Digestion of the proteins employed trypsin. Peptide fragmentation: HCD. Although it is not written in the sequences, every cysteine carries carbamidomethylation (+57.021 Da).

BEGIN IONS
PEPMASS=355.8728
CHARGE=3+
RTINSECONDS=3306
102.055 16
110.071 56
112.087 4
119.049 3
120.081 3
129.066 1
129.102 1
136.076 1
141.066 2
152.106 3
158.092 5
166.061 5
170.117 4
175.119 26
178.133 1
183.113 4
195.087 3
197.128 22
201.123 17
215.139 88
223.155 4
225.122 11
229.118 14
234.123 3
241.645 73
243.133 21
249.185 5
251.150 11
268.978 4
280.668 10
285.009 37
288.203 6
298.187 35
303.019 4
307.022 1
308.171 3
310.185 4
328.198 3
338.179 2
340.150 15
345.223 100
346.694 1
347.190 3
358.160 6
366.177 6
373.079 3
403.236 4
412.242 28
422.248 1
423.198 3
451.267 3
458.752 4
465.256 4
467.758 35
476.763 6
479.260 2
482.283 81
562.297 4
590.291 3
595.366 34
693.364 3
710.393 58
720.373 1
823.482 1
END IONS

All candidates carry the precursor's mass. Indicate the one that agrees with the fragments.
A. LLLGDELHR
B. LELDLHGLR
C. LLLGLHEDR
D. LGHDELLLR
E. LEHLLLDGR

B. Matched b and y fragment ions: 2 for A, 12 for B, 2 for C, 5 for D and 5 for E.

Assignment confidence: 0.99
Matched peaks: 345.22: y3, 215.14: a2, 482.28: y4, 241.65: y4 2+, 710.39: y6, 110.07: imm H, 467.76: y8-H2O 2+, 298.19: y5 2+, 595.37: y5, 412.24: y7 2+, 175.12: y1, 243.13: b2, 201.12: internal LD-CO, 102.06: imm E, 340.15: internal ELD-H2O, 229.12: internal LD, 251.15: internal LH, 225.12: b2-H2O, 288.20: y2, 366.18: internal DLH, 476.76: y8 2+, 358.16: internal ELD, 158.09: y1-NH3, 223.16: internal LH-CO, 465.26: y4-NH3, 403.24: y7-H2O 2+, 112.09: imm R-NH3, 195.09: internal HG, 347.19: y6-NH3 2+, 693.36: y6-NH3, 308.17: internal LHG, 328.20: y3-NH3, 423.20: internal DLHG, 479.26: internal LDLH, 346.69: y6-H2O 2+, 823.48: y7